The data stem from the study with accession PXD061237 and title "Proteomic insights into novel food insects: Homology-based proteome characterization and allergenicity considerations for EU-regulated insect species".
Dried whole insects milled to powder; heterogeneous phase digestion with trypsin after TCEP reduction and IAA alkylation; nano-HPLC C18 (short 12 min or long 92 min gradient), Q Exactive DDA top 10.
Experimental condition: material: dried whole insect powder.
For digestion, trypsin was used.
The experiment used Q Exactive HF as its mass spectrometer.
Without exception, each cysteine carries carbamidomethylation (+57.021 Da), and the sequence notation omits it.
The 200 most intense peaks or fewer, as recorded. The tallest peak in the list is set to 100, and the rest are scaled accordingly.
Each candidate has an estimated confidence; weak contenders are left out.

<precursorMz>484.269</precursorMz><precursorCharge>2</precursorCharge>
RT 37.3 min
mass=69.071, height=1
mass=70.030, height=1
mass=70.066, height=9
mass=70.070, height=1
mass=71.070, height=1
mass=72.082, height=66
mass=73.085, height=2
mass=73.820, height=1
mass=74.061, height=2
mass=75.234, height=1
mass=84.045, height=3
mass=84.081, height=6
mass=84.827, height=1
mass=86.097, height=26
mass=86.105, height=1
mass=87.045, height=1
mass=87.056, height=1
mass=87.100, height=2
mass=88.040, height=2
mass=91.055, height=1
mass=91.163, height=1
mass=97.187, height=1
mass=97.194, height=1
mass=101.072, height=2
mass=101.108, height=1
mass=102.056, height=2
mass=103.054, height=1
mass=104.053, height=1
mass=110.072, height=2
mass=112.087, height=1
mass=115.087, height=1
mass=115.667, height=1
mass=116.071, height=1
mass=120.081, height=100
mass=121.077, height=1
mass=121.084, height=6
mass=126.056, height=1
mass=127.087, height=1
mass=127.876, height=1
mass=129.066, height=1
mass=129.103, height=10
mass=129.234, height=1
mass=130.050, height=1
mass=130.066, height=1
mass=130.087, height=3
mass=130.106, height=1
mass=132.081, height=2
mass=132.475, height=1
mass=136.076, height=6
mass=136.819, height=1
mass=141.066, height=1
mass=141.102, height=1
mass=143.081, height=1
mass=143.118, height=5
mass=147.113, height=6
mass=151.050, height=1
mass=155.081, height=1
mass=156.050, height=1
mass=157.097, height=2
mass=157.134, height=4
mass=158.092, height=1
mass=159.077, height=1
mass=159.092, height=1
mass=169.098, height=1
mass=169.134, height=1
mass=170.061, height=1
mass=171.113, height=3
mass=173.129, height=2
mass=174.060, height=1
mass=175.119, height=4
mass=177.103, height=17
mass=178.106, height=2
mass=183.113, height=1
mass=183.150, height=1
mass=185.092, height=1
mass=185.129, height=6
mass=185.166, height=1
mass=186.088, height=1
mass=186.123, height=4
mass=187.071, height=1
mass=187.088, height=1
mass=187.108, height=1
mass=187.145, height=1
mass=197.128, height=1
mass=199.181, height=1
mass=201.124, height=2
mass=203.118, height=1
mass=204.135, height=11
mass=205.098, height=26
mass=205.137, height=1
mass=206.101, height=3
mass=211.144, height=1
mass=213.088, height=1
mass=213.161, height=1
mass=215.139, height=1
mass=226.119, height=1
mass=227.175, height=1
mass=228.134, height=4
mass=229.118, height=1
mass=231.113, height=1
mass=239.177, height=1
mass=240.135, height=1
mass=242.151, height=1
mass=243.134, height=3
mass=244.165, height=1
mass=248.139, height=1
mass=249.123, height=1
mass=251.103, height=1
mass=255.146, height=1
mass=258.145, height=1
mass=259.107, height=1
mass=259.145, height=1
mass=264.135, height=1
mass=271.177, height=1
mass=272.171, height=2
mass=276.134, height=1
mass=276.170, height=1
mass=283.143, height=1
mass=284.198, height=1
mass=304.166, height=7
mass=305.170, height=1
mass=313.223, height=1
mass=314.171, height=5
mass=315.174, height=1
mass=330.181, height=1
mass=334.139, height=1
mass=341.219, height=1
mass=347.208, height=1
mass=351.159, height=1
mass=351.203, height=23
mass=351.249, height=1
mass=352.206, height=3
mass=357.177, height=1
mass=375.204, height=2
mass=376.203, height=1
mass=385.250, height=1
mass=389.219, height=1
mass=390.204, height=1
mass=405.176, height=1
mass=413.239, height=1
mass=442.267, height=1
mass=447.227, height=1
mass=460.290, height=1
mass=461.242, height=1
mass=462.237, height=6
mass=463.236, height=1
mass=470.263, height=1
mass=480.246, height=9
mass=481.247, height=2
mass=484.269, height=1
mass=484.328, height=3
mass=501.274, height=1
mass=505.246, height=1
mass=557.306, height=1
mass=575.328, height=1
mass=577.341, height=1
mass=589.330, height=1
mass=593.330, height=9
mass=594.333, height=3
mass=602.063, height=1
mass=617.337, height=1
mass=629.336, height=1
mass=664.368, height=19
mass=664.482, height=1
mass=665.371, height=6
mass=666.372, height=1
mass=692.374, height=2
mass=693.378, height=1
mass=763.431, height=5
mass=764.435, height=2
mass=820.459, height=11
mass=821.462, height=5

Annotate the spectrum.
147.113: y1, 204.135: y2, 351.203: y3, 480.246: y4, 593.330: y5, 664.368: y6, 763.431: y7, 820.459: y8, 205.098: b2, 304.166: b3, 375.204: b4, 617.337: b6, 129.103: y1-H2O, 130.087: y1-NH3, 186.123: y2-H2O, 187.108: y2-NH3, 462.237: y4-H2O, 187.088: b2-H2O, 177.103: a2, 276.170: a3, 347.208: a4, 484.269: precursor++, 143.118: internal VA-CO, 157.097: internal GV, 157.134: internal AI-CO, 171.113: internal VA, 185.129: internal AI, 215.139: internal IE-CO, 228.134: internal GVA, 243.134: internal IE, 284.198: internal VAI, 314.171: internal AIE, 334.139: internal EFG, 341.219: internal GVAI, 390.204: internal IEF, 413.239: internal VAIE, 447.227: internal IEFG, 461.242: internal AIEF, 72.082: immonium V, 84.045: immonium E-H2O, 84.081: immonium K-NH3, 86.097: immonium L/I, 101.108: immonium K, 102.056: immonium E, 120.081: immonium F, 73.085: immonium V 13C, 121.084: immonium F 13C, 178.106: a2 13C, 205.137: y2 13C, 206.101: b2 13C, 305.170: b3 13C, 315.174: internal AIE 13C, 352.206: y3 13C, 376.203: b4 13C, 463.236: y4-H2O 13C, 481.247: y4 13C, 594.333: y5 13C, 665.371: y6 13C, 666.372: y6 13C2, 764.435: y7 13C, 821.462: y8 13C

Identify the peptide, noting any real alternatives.
FGVAIEFGK
Confidence: 99%
Other possibilities: nothing close

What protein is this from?
Apolipophorins (Q9U943, Locusta migratoria), residues 2657 to 2665.